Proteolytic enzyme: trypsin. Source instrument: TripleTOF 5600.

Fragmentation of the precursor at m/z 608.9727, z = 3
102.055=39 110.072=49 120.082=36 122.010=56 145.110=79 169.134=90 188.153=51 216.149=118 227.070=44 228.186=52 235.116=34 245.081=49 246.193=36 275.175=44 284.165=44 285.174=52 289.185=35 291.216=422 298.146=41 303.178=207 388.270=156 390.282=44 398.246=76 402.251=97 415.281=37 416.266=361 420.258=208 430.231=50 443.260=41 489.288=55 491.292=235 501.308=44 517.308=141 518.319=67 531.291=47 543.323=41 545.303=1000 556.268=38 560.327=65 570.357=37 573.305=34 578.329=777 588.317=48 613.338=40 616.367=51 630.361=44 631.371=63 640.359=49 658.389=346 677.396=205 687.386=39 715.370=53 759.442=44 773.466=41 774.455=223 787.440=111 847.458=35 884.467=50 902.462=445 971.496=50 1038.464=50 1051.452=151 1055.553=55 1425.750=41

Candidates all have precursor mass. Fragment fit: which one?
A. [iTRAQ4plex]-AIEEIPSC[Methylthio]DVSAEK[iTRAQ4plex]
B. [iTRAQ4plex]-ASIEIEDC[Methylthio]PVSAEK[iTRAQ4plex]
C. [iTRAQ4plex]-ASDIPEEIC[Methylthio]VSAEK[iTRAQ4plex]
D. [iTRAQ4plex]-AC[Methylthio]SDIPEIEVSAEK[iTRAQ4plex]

B
Matching b and y ions: 6 for A, 15 for B, 8 for C and 7 for D.

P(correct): 99%
Annotated peaks:
* 102.055 = imm(E)
* 145.110 = whole tag
* 188.153 = a1
* 216.149 = b1
* 291.216 = y1
* 303.178 = b2
* 388.270 = a3
* 398.246 = b3-H2O
* 402.251 = y2-H2O
* 416.266 = b3
* 420.258 = y2
* 491.292 = y3
* 517.308 = a4
* 545.303 = b4
* 560.327 = y4-H2O
* 578.329 = y4
* 658.389 = b5
* 677.396 = y5
* 759.442 = a6
* 774.455 = y6
* 787.440 = b6
* 902.462 = b7
* 1038.464 = y8
* 1051.452 = b8